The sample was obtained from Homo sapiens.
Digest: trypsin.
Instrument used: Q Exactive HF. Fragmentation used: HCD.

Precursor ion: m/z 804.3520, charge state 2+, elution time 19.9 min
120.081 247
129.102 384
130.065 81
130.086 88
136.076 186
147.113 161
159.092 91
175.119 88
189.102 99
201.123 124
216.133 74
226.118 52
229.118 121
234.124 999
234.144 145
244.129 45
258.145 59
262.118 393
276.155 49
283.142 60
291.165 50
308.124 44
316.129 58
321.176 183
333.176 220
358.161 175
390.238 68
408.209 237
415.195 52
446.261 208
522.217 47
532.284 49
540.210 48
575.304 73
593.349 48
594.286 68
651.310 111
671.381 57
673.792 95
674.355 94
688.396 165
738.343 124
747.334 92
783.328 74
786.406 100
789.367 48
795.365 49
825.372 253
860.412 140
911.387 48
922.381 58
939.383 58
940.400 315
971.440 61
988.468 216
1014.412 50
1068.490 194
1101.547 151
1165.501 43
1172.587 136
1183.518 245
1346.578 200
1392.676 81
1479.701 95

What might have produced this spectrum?
1. (+57.02)-GFYDKDSSGWSSSK - probable

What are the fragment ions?
120.081 -> F immonium | 129.102 -> y1-H2O | 130.086 -> y1-NH3 | 136.076 -> Y immonium | 147.113 -> y1 | 159.092 -> W immonium | 216.133 -> y2-H2O | 234.124 -> a2 | 234.144 -> y2 | 244.129 -> int(DK) | 262.118 -> b2 | 321.176 -> y3 | 408.209 -> y4 | 522.217 -> int(YDKD) | 540.210 -> b4 | 594.286 -> y5 | 651.310 -> y6 | 673.792 -> y12^2+ | 738.343 -> y7 | 747.334 -> y13^2+ | 783.328 -> b6 | 825.372 -> y8 | 922.381 -> y9-H2O | 939.383 -> b8-H2O | 940.400 -> y9 | 1014.412 -> b9 | 1068.490 -> y10 | 1165.501 -> y11-H2O | 1183.518 -> y11 | 1346.578 -> y12

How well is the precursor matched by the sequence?
The calculated m/z equals 804.3523; accordingly, the error equals -0.3 ppm.